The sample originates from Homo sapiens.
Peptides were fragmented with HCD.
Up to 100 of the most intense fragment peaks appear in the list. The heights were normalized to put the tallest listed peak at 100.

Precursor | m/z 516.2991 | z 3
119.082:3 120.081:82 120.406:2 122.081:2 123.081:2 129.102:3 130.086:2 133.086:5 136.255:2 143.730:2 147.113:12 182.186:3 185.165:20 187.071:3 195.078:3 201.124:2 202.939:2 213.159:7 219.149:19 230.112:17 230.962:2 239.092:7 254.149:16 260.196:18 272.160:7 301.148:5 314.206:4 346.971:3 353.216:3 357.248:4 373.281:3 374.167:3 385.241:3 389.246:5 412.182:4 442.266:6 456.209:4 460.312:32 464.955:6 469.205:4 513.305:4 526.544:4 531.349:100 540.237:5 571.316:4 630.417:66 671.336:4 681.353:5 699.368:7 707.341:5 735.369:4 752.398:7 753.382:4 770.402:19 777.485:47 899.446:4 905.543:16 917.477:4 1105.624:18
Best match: VLTQAEGAFVASLIK
Chance of being right: 99%
Modifications: none; Observed mass: 1545.875 Da; Stretches of unproven order: V1-L2
Peak annotations:
120.081 imm(F)
129.102 y1-H2O
130.086 y1-NH3
147.113 y1
185.165 a2
187.071 int(EG)
201.124 int(SL)
213.159 b2
230.112 int(TQ)
254.149 int(ASL-H2O)
260.196 y2
272.160 int(ASL)
301.148 int(TQA)
314.206 b3
373.281 y3
385.241 int(ASLI)
389.246 y7(2+)
442.266 b4
460.312 y4
513.305 b5
531.349 y5
630.417 y6
681.353 b7-H2O
699.368 b7
752.398 b8-H2O
753.382 b8-NH3
770.402 b8
777.485 y7
905.543 y9
917.477 b9
1105.624 y11